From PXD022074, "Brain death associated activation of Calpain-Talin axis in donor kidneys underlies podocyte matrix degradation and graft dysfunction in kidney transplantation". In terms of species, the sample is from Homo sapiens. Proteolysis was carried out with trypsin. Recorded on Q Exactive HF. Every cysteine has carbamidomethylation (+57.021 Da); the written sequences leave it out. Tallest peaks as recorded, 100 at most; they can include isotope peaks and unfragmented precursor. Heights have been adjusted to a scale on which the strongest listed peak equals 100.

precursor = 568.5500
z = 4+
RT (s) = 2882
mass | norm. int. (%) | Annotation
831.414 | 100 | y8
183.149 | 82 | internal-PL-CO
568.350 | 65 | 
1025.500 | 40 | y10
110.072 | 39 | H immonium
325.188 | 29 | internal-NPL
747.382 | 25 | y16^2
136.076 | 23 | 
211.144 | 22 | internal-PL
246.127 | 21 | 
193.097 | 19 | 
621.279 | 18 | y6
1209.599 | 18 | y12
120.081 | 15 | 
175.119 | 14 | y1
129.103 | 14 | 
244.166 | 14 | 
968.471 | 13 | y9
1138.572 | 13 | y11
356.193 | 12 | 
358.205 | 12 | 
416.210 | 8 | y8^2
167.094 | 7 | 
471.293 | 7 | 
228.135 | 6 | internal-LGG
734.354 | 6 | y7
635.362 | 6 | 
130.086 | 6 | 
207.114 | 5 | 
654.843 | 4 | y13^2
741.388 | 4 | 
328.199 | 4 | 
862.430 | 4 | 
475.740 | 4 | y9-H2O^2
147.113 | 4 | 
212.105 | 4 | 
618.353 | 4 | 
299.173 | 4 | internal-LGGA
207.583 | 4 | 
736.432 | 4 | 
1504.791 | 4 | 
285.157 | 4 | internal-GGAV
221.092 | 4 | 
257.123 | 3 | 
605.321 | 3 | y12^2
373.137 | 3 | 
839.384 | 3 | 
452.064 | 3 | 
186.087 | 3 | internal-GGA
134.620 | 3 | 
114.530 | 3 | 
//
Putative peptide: PEKVNPLGGAVALGHPLGCTGAR
Est. probability: 90%
Not ruled out: none close
Molecular formula: C98H163N31O29S
Theoretical neutral mass: 2270.1954 Da
Bond coverage: 10 of 22
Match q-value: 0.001
Source protein: 3-ketoacyl-CoA thiolase, peroxisomal (ACAA1, P09110)
Residues: 363-385
Cleavage: one end was not made by the enzyme